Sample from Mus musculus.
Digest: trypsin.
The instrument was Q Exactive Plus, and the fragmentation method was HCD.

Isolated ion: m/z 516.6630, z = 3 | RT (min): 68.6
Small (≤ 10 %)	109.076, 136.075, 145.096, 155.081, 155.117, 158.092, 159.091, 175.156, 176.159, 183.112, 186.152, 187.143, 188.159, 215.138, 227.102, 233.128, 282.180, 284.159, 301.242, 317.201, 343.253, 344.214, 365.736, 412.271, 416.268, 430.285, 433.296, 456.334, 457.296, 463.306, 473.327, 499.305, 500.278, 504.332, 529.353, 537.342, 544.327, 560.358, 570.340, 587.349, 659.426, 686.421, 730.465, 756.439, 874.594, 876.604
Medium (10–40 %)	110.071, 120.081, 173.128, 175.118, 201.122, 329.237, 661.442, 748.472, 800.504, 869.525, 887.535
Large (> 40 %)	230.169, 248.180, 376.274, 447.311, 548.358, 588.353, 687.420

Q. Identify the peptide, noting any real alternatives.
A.
1. [+229.1629]-VSTAVLSITAK[+229.1629]: 99%

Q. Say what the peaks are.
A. 173.128: LS-CO internal, 183.112: LS-H2O internal, 187.143: IT-CO internal, 201.122: LS internal, 215.138: IT internal, 230.169: tag ion, 301.242: a1, 329.237: b1, 365.736: y5-H2O++, 376.274: y1, 416.268: b2, 430.285: y2-NH3, 447.311: y2, 499.305: b3-H2O, 548.358: y3, 560.358: a4, 570.340: b4-H2O, 588.353: b4, 659.426: a5, 661.442: y4, 687.420: b5, 730.465: y5-H2O, 748.472: y5, 800.504: b6, 869.525: b7-H2O, 887.535: b7

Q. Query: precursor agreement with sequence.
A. The calculated value is m/z 516.6639, and the resulting error is -1.8 ppm.

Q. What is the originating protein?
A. 26S proteasome non-ATPase regulatory subunit 1 (Psmd1, Q3TXS7), residues 828 to 838.

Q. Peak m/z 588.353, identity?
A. m/z 588.353: b4, the first 4 residues (VSTA), charge 1+.

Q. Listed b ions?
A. b1, b2, b4, b5, b6 and b7.